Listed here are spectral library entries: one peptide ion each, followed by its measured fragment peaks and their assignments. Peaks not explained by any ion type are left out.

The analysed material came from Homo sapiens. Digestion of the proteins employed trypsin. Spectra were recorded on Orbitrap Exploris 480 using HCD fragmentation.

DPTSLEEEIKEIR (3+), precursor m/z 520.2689
```
175.119 83 [y1]
185.092 100 [a2]
213.087 43 [b2]
288.203 89 [y2]
417.246 45 [y3]
458.758 36 [y7²⁺]
514.274 39 [precursor-H2O³⁺]
523.282 48 [y8²⁺]
545.340 78 [y4]
579.824 69 [y9²⁺]
623.339 74 [y10²⁺]
658.425 44 [y5]
673.858 62 [y11²⁺]
787.470 44 [y6]
916.507 66 [y7]
1045.556 69 [y8]
```
Assignment confidence: 99%

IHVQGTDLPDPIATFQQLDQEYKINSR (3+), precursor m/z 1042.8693
```
120.081 27 [F immonium]
175.119 21 [y1]
213.087 15 [int(PD)]
228.134 20 [int(VQ)]
244.093 59 [int(DQ)]
251.150 100 [b2]
350.219 54 [b3]
376.194 24 [y3]
489.278 29 [y4]
751.373 27 [b7]
780.440 20 [y6]
864.457 42 [b8]
1026.032 33 [y17²⁺]
1026.530 47 [y17²⁺ isotope]
1037.537 31 [y8]
1076.540 39 [b10]
1132.074 23 [y19²⁺]
1152.559 33 [y9]
1265.643 21 [y10]
1380.683 18 [y24-NH3²⁺]
1393.706 24 [y11]
```
Assignment confidence: 99%